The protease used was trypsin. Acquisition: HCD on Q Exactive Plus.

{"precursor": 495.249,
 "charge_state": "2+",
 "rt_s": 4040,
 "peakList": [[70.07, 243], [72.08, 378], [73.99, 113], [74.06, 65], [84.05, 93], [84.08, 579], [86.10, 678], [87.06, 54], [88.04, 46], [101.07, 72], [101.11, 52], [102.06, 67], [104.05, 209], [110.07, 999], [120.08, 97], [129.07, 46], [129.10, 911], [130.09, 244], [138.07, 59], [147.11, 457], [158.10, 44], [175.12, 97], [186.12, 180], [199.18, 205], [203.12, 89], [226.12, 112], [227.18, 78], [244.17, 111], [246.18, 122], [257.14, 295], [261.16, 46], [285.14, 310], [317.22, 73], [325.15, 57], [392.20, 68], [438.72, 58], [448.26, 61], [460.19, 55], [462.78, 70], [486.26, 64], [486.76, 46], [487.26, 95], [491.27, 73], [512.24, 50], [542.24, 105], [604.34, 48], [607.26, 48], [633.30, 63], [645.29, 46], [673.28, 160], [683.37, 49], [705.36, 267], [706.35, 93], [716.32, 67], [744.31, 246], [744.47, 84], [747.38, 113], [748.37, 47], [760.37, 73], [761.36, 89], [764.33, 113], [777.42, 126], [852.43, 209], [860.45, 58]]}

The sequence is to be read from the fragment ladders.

Taking the precursor at m/z 495.249 with its charge of 2+, we get a neutral mass of 988.483 Da.

y ladder, starting at 19.018 for water plus a proton, read from the C-terminus:
y1 147.11: +128.09 = K
y2 246.18: +99.07 = V
y3 317.22: +71.04 = A
y4 448.26: +131.04 = M
y 705.36: +257.10 = maybe A + W, or E + Q; order not shown
y 852.43: +147.07 = F
From the last y ion to the intact peptide (MH+): 137.06 = H

We read the b series from the N-terminus, starting from a proton (1.007):
b2 285.14: +284.13 = maybe F + H; order not shown
b 542.24: +257.10 = maybe A + W, or E + Q; order not shown
b 673.28: +131.04 = M
b 744.31: +71.03 = A
Interval from the last b ion to the full peptide (MH+ less H2O): 227.17 = maybe K + V; order not shown

So far the sequence reads HF[gap 257.10]MAVK, with masses in place of the unread parts.

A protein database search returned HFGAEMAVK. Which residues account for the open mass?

GAE accounts for the 257.10 gap (calc. 257.101).
Total: 988.480 Da calculated, 988.483 Da from the precursor.

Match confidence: almost certain
Assigned peaks:
m/z 147.11: y1 +K
m/z 246.18: y2 +V
m/z 317.22: y3 +A
m/z 448.26: y4 +M
m/z 705.36: y7 +GAE
m/z 852.43: y8 +F
m/z 285.14: b2 +HF
m/z 542.24: b5 +GAE
m/z 673.28: b6 +M
m/z 744.31: b7 +A
m/z 129.10: y1-H2O
m/z 130.09: y1-NH3
m/z 257.14: a2
m/z 716.32: a7
m/z 101.07: internal-GA-CO
m/z 129.07: internal-GA
m/z 72.08: imm(V)
m/z 84.05: imm(E-H2O)
m/z 84.08: imm(K-NH3)
m/z 101.11: imm(K)
m/z 102.06: imm(E)
m/z 104.05: imm(M)
m/z 110.07: imm(H)
m/z 120.08: imm(F)